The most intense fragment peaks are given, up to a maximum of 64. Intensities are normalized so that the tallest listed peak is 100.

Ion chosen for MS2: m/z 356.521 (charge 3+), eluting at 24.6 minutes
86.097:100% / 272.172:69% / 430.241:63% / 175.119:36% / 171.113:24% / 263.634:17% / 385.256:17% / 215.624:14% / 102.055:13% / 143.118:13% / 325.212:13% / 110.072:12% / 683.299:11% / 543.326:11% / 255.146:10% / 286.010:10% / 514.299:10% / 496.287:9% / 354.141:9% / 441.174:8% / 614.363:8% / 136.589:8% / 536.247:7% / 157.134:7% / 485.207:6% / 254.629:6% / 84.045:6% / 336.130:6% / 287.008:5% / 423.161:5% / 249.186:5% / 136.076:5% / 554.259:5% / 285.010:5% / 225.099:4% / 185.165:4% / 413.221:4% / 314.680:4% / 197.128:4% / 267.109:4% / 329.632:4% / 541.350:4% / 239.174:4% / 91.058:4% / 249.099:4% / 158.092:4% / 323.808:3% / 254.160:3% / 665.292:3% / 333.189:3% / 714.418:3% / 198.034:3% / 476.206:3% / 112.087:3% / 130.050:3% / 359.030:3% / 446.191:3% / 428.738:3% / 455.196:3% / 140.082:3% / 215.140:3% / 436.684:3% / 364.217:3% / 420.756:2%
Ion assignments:
175.119	y1 +R
272.172	y2 +P
136.589	y2++
385.256	y3 +L
514.299	y4 +E
714.418	y6 +SL
354.141	b3 +SEH
441.174	b4 +S
554.259	b5 +L
683.299	b6 +E
158.092	y1-NH3
254.160	y2-H2O
255.146	y2-NH3
496.287	y4-H2O
336.130	b3-H2O
423.161	b4-H2O
536.247	b5-H2O
665.292	b6-H2O
225.099	int HS
249.099	int EH-H2O
267.109	int EH
84.045	immonium E-H2O
86.097	immonium L/I
102.055	immonium E
110.072	immonium H
112.087	immonium R-NH3
First choice: SEHSLELPR
Estimated confidence: very strong
Formula: C45H74N14O16 | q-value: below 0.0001 | Observed mass: 1066.541 Da | Stretches of unproven order: S1-H3

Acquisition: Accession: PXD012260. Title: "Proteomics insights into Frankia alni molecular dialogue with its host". Sample species: Frankia alni ACN14a. Proteins were subjected to digestion with trypsin. Tandem mass spectra were obtained on Q Exactive.